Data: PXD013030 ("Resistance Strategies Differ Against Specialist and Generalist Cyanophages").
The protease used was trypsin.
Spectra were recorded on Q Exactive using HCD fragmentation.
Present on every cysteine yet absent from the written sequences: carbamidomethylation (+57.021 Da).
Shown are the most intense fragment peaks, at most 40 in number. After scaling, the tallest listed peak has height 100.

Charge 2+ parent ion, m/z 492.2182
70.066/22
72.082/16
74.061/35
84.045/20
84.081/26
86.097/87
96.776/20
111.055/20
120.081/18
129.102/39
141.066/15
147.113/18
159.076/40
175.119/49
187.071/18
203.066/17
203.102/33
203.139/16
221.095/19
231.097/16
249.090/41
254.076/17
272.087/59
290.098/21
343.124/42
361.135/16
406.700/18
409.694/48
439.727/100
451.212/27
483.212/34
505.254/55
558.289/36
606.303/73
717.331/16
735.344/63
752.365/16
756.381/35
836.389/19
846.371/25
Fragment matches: 175.119 = y1 +R; 505.254 = y4 +GCL; 606.303 = y5 +T; 735.344 = y6 +E; 836.389 = y7 +T; 249.090 = b2 +M[Oxidation]T; 717.331 = y6-H2O; 409.694 = y7-H2O++; 221.095 = a2; 483.212 = precursor-H2O++; 74.061 = imm(T); 84.045 = imm(E-H2O); 86.097 = imm(L/I)
Match: M[Oxidation]TETGCLR [99%]
Modifications: oxidation on M1 | Chemical formula: C37H66N12O15S2 | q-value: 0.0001 | Order not shown by the fragments: G5-L7